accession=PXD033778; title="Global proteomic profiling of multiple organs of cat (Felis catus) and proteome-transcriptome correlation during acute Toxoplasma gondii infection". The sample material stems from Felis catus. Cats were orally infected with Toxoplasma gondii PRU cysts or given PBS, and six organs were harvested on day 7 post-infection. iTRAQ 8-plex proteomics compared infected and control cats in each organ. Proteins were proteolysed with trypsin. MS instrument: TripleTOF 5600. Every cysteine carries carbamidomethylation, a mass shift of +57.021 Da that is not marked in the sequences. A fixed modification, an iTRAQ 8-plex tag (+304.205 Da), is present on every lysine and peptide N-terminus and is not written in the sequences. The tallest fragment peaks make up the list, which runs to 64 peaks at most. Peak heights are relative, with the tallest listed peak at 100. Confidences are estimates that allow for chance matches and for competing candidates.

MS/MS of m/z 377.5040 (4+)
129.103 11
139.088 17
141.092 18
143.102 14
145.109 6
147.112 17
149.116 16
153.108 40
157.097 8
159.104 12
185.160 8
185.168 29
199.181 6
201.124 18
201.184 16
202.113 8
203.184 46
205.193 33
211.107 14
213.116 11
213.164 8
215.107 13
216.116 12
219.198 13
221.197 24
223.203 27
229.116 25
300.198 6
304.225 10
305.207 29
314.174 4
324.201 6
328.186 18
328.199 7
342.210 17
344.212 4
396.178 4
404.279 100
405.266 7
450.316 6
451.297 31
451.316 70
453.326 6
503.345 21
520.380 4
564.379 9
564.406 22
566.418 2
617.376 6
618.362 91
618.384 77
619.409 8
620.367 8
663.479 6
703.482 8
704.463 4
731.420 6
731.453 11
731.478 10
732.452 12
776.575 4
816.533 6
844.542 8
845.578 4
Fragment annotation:
internal VDL 328.186
b1 404.279
y1 451.316
b2 503.345
y2 564.406
b3 618.384
y3 663.479
b4 731.453
b5 844.542
Peptide call: VVDLLVIK
Confidence in the match: confident, 99%
Competing matches: none found
Modifications: only the fixed ones
Theoretical neutral mass: 1506.0006 Da
Precursor mass error: -9.1 ppm
Intensity explained: 30%
Precursor neutral mass: 1505.987 Da